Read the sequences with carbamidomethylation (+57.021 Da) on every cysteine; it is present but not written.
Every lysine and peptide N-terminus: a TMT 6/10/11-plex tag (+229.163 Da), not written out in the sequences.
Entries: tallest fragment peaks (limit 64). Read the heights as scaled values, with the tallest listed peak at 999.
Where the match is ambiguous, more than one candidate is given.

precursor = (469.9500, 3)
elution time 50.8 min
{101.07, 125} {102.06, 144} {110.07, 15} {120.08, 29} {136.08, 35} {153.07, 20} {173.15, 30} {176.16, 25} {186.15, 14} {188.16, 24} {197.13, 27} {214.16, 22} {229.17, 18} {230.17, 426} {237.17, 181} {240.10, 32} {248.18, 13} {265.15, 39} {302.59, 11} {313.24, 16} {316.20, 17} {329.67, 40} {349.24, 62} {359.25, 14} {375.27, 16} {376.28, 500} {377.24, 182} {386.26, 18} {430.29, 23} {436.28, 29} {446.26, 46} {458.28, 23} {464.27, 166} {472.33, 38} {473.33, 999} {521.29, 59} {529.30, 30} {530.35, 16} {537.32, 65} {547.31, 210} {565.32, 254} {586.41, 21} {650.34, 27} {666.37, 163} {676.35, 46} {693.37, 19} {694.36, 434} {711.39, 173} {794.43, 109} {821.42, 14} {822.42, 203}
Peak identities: 101.07 is Q immonium; 102.06 is E immonium; 120.08 is F immonium; 230.17 is whole tag; 237.17 is y_2^2; 349.24 is a_1; 359.25 is y_1-NH3; 376.28 is y_1; 377.24 is b_1; 436.28 is a_2; 446.26 is b_2-H2O; 464.27 is b_2; 473.33 is y_2; 537.32 is a_3; 547.31 is b_3-H2O; 565.32 is b_3; 586.41 is y_3; 666.37 is a_4; 676.35 is b_4-H2O; 694.36 is b_4; 794.43 is a_5; 822.42 is b_5
Best hit: FSTEQLPK
Chance of being right: 99%
Mods: only the fixed ones; Calculated monoisotopic mass: 1406.8175 Da; Mass error: +7.6 ppm; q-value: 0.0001; Observed mass: 1406.828 Da; Order taken from the database: none

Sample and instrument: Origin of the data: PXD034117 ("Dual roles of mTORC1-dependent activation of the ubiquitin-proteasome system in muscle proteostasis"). Taxonomy: Mus musculus. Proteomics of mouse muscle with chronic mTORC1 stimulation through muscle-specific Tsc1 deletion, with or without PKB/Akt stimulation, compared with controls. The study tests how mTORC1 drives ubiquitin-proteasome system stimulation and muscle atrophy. Proteolysis: trypsin. Instrument of acquisition: Q Exactive HF.